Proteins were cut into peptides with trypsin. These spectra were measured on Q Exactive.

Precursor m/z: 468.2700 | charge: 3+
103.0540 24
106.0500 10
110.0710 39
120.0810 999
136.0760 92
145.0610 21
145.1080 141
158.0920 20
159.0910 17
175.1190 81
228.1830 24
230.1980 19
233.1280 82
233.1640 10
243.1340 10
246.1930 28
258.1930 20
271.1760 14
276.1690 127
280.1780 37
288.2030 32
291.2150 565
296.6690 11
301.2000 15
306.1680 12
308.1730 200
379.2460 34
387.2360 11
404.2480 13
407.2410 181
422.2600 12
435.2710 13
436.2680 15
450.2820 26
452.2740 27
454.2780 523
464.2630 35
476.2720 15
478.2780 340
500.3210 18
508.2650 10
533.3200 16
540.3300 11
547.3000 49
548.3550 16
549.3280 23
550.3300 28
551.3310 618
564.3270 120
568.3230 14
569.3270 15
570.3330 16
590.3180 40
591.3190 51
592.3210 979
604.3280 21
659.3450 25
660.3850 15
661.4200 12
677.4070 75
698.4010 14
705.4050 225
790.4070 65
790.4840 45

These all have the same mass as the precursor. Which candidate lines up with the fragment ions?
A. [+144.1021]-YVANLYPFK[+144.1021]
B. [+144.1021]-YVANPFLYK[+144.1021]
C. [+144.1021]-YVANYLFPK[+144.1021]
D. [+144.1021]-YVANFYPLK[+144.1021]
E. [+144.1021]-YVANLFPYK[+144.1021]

E - [+144.1021]-YVANLFPYK[+144.1021]. Matches (b and y ions) = 7 for A, 6 for B, 5 for C, 5 for D and 10 for E.

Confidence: 0.99
Fragment ions: Imm-F (120.0810) | Imm-Y (136.0760) | cleaved tag (145.1080) | y3++ (276.1690) | a1+ (280.1780) | y1+ (291.2150) | b1+ (308.1730) | a2+ (379.2460) | b2+ (407.2410) | y2-H2O+ (436.2680) | a3+ (450.2820) | y2+ (454.2780) | b3+ (478.2780) | y3-H2O+ (533.3200) | y3+ (551.3310) | a4+ (564.3270) | b4+ (592.3210) | a5+ (677.4070) | y4+ (698.4010) | b5+ (705.4050)